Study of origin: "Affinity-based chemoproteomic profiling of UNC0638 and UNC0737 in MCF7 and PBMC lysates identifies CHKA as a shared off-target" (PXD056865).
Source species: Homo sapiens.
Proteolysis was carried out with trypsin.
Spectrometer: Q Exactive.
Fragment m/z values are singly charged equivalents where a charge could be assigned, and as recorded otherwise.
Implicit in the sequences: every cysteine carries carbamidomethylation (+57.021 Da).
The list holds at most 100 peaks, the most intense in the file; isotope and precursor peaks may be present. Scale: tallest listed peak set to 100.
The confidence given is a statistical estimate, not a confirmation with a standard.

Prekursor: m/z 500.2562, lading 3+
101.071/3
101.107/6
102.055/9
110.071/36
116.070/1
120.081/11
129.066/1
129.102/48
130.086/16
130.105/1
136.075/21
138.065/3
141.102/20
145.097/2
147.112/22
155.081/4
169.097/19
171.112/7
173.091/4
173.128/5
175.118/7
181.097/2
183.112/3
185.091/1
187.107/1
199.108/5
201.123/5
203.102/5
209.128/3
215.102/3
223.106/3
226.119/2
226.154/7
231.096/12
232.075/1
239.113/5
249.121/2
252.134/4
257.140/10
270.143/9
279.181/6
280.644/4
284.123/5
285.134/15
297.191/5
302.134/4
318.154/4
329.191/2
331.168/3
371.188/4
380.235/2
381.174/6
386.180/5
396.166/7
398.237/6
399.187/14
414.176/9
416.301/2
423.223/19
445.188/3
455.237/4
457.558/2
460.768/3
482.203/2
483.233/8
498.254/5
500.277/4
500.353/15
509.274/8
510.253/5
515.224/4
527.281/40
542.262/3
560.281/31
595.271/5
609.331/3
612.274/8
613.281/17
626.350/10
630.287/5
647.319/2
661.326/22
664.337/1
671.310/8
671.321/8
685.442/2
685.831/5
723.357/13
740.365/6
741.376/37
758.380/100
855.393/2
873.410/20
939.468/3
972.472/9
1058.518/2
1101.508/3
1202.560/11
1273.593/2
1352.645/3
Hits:
  KPATEVDPTHFEK, probability 99%
PTMs: none
Molecular formula: C67H103N17O22
Monoisotopic mass: 1497.7464 Da
Precursor mass error: +0.3 ppm
Bond coverage: 11 of 12
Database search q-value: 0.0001
Neutral mass: 1497.747 Da
Order taken from the database: F11-E12
Peak annotations: [(147.11, "y1"), (423.22, "y3"), (560.28, "y4"), (280.64, "y4^2"), (661.33, "y5"), (331.17, "y5^2"), (758.38, "y6"), (873.41, "y7"), (972.47, "y8"), (1101.51, "y9"), (1202.56, "y10"), (1273.59, "y11"), (685.83, "y12^2"), (457.56, "y12^3"), (226.15, "b2"), (297.19, "b3"), (398.24, "b4"), (527.28, "b5"), (626.35, "b6"), (741.38, "b7"), (371.19, "b7^2"), (939.47, "b9"), (1352.65, "b12"), (129.10, "y1-18"), (130.09, "y1-17"), (740.37, "y6-18"), (855.39, "y7-18"), (209.13, "b2-17"), (279.18, "b3-18"), (509.27, "b5-18"), (510.25, "b5-17"), (723.36, "b7-18"), (1058.52, "b10-18"), (101.11, "a1"), (141.10, "internal PA-28"), (145.10, "internal AT-28"), (155.08, "internal AT-18"), (169.10, "internal PA"), (171.11, "internal PT-28"), (173.09, "internal AT"), (181.10, "internal PT-18"), (187.11, "internal VD-28"), (199.11, "internal PT"), (203.10, "internal TE-28"), (215.10, "internal VD"), (231.10, "internal TE"), (239.11, "internal TH"), (252.13, "internal PAT-18"), (257.14, "internal HF-28"), (270.14, "internal PAT"), (284.12, "internal ATE-18"), (285.13, "internal HF"), (302.13, "internal ATE"), (386.18, "internal THF"), (396.17, "internal HFE-18"), (399.19, "internal PATE"), (414.18, "internal HFE"), (445.19, "internal TEVD"), (483.23, "internal PTHF"), (498.25, "internal PATEV"), (515.22, "internal THFE"), (612.27, "internal PTHFE"), (613.28, "internal PATEVD"), (102.06, "E immonium"), (110.07, "H immonium"), (120.08, "F immonium"), (130.11, "y1-18+i")]